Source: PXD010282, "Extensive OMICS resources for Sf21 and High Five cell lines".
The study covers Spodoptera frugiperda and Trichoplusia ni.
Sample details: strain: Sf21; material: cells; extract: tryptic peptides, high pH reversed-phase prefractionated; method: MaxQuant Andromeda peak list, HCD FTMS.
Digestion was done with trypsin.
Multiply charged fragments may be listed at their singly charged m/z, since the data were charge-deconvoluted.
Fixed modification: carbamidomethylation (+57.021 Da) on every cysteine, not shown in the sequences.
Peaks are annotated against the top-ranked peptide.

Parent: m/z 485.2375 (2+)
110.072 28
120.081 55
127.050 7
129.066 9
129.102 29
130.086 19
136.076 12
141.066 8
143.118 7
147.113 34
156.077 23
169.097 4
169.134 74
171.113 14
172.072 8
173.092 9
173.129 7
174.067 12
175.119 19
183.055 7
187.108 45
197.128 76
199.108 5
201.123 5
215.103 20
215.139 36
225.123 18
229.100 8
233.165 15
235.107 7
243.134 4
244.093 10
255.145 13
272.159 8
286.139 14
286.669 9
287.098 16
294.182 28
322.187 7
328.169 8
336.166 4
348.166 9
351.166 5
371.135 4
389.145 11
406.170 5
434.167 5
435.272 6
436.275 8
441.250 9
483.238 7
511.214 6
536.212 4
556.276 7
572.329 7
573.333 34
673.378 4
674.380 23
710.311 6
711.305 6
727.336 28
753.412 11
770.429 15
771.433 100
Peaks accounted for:
120.081 imm(F)
129.102 y1-H2O
130.086 y1-NH3
147.113 y1
215.139 a2
225.123 b2-H2O
243.134 b2
272.159 a3
287.098 int. GND
294.182 y2
434.167 int. GNDF
441.250 y3
511.214 b5-H2O
556.276 y4
710.311 y6-NH3
727.336 y6
Sequence: ELGNDFFK
Estimated confidence: confident
Could also be: none found
Mass error: +0.1 ppm | Matched intensity: 29%